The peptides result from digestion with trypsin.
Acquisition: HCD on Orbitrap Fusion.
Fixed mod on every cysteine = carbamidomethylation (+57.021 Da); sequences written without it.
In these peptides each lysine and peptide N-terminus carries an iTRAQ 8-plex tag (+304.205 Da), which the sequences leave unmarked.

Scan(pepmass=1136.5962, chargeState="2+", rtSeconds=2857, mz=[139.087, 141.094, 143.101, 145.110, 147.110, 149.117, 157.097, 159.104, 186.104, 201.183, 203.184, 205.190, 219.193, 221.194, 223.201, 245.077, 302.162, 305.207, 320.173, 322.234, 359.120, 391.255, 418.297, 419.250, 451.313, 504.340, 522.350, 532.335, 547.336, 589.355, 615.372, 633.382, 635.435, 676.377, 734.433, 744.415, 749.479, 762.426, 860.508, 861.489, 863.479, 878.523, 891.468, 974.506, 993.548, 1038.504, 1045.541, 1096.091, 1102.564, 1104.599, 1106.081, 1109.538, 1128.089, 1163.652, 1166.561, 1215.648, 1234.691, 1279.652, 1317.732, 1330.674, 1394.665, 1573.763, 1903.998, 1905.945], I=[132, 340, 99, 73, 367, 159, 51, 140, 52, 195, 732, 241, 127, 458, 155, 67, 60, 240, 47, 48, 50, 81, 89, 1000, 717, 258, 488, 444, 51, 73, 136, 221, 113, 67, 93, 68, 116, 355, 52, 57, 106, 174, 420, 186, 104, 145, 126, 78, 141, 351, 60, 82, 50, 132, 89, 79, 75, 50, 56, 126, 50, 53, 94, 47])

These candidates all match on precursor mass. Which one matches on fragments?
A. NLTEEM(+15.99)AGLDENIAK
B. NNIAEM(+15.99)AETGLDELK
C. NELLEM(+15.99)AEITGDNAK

Which one? A, NLTEEM(+15.99)AGLDENIAK.

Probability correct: 0.99
Interpreted peaks: 451.31 [y1]; 522.35 [y2]; 635.44 [y3]; 749.48 [y4]; 878.52 [y5]; 993.55 [y6]; 1163.65 [y8]; 1234.69 [y9]; 419.25 [b1]; 532.34 [b2]; 633.38 [b3]; 762.43 [b4]; 891.47 [b5]; 1038.50 [b6]; 1109.54 [b7]; 1166.56 [b8]; 1279.65 [b9]; 1394.67 [b10]; 860.51 [y5-H2O]; 861.49 [y5-NH3]; 1317.73 [y10-CH4SO]; 615.37 [b3-H2O]; 744.42 [b4-H2O]; 974.51 [b6-CH4SO]; 1045.54 [b7-CH4SO]; 1102.56 [b8-CH4SO]; 1215.65 [b9-CH4SO]; 1330.67 [b10-CH4SO]; 1573.76 [b12-CH4SO]; 391.26 [a1]; 504.34 [a2]; 734.43 [a4]; 1104.60 [prec-CH4SO++]; 1128.09 [prec-NH3++]; 245.08 [internal DE]; 359.12 [internal DEN]